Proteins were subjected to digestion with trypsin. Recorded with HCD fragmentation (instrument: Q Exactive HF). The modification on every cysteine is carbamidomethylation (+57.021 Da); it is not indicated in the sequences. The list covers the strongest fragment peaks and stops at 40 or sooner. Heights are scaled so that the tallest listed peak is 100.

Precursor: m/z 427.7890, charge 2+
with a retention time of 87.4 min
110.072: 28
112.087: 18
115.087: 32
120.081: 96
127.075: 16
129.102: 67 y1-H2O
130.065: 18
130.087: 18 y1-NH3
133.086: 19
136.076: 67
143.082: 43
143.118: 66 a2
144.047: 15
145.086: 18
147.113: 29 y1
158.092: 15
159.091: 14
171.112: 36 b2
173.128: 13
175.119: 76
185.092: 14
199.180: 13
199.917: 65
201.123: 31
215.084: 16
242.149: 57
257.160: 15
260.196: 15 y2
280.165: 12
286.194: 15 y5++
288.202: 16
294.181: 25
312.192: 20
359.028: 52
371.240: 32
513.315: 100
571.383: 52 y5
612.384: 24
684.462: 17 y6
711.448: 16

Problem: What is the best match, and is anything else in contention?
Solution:
1. GLLPTILK (confidence 95%)

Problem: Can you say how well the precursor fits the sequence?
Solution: The mass error is -0.3 ppm, as the calculated m/z is 427.7891.

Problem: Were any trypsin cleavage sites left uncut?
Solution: Missed sites: 0.

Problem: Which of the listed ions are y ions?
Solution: y1, y2, y5 and y6.